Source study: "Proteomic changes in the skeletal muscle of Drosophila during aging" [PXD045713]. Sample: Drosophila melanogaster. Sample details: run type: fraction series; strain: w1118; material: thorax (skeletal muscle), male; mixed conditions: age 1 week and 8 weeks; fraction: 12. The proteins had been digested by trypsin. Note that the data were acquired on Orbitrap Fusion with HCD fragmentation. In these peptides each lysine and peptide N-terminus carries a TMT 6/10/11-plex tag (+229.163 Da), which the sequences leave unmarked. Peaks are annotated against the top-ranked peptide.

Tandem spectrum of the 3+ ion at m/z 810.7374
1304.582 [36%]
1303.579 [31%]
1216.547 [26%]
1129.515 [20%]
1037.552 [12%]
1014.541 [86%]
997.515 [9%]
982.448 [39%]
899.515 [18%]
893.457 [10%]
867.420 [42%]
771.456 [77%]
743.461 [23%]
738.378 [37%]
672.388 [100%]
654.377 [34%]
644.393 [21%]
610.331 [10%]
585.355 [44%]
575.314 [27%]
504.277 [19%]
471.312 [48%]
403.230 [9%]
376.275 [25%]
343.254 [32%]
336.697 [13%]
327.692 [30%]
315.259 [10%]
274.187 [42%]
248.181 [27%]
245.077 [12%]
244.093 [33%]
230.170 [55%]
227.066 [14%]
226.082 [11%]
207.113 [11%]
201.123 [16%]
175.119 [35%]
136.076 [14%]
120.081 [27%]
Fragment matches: y1 +R at 175.119 | y2 +V at 274.187 | y3 +E at 403.230 | y4 +T at 504.277 | y5 +A at 575.314 | y6 +Y at 738.378 | y7 +E at 867.420 | y8 +D at 982.448 | y9 +F at 1129.515 | y10 +S at 1216.547 | y11 +S at 1303.579 | b1 +L at 343.254 | b2 +Q at 471.312 | b3 +N at 585.355 | b4 +S at 672.388 | b5 +V at 771.456 | b6 +Q at 899.515 | b7 +D at 1014.541 | b4-H2O at 654.377 | b7-NH3 at 997.515 | a1 at 315.259 | a4 at 644.393 | a5 at 743.461 | internal-LS at 201.123 | internal-DE-H2O at 227.066 | internal-QD at 244.093 | internal-DE at 245.077 | immonium F at 120.081 | immonium Y at 136.076 | intact tag at 230.170 | y11 M+1 at 1304.582
Peptide matches:
  LQNSVQDLSSFDEYATEVR, high
Formula: C102[13C]4H165N26[15N]O38
Theoretical neutral mass: 2429.1913 Da
Error: -0.4 ppm
Matched intensity: 87%
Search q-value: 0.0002
Species: Drosophila melanogaster
Observed mass: 2429.190 Da
Residues whose order the peaks leave open: none